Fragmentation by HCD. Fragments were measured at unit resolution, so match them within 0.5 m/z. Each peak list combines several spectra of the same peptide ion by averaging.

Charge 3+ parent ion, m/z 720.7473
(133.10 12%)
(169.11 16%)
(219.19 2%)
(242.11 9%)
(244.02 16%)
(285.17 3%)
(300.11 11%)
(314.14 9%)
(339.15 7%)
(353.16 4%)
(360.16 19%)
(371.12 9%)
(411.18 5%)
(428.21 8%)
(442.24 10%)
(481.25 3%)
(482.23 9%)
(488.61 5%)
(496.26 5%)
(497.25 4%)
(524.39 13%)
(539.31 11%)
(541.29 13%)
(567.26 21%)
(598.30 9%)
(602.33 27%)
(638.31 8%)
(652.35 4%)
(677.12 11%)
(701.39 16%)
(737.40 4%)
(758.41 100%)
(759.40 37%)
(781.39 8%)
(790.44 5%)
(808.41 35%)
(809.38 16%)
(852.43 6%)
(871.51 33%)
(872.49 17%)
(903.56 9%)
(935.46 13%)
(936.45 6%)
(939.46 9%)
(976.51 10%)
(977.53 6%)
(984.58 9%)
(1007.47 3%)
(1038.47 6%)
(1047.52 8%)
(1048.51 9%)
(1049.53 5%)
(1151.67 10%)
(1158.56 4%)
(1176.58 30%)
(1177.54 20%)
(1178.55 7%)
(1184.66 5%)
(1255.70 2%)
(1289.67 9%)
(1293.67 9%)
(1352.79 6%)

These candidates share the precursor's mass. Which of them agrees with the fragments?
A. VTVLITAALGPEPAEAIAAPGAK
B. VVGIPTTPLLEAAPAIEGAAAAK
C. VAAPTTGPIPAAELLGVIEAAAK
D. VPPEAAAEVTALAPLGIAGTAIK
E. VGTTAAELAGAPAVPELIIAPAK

Candidate C. Per candidate, the matched b and y ions number 3 for A, 3 for B, 19 for C, 1 for D and 3 for E.

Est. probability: 99%
Ion assignments: y_4 = 360.16 | y_6 +IE = 602.33 | y_7 +V = 701.39 | y_8 +G = 758.41 | y_9 +L = 871.51 | y_10 +L = 984.58 | y_12 +AE = 1184.66 | y_13 +A = 1255.70 | y_14 +P = 1352.79 | y_14++ = 677.12 | b_3 +VAA = 242.11 | b_4 +P = 339.15 | b_6 +TT = 541.29 | b_7 +G = 598.30 | b_9 +PI = 808.41 | b_11 +PA = 976.51 | b_11++ = 488.61 | b_12 +A = 1047.52 | b_12++ = 524.39 | b_13 +E = 1176.58 | b_14 +L = 1289.67 | b_22++ = 1007.47 | b_9-H2O = 790.44 | b_13-H2O = 1158.56 | y_8 iso1 = 759.40 | b_9 iso1 = 809.38 | y_9 iso1 = 872.49 | b_11 iso1 = 977.53 | b_13 iso1 = 1177.54